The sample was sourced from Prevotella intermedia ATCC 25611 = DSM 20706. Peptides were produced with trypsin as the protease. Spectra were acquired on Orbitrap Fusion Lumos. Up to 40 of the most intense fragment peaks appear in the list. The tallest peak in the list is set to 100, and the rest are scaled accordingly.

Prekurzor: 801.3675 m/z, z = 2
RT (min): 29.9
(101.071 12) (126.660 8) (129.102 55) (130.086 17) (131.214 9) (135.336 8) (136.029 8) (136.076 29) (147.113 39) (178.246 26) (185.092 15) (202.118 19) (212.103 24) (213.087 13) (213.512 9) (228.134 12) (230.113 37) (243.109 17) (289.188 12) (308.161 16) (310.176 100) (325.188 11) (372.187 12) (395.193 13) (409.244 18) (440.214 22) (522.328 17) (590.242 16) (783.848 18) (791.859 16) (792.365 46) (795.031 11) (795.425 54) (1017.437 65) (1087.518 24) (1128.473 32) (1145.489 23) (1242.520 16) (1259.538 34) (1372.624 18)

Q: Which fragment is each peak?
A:
y2 310.176
y8 1017.437
y1-H2O 129.102
y7 795.425
parent-H2O++ 792.365
y1 147.113
b2 230.113
y10 1259.538
y9-NH3 1128.473
imm. Y 136.076
b2-H2O 212.103
y9 1145.489
b4-NH3 440.214
a2 202.118
y3 409.244
y11 1372.624
NQ internal 243.109
y1-NH3 130.086
y4 522.328
y10-NH3 1242.520
b2-NH3 213.087
LN internal 228.134
a1 101.071
b3-H2O 325.188

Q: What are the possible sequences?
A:
  QTLNQC(+119.00)GTDIVYK | 0.90

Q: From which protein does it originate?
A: Lipocalin-like domain-containing protein (CTM46_08645, A0A2D3LLL1), residues 111 to 123 (shared; other genes: 10).

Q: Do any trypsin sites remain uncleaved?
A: No missed cleavages.

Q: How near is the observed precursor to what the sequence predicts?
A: The m/z should be 801.3685 in theory, so the error is -1.3 ppm.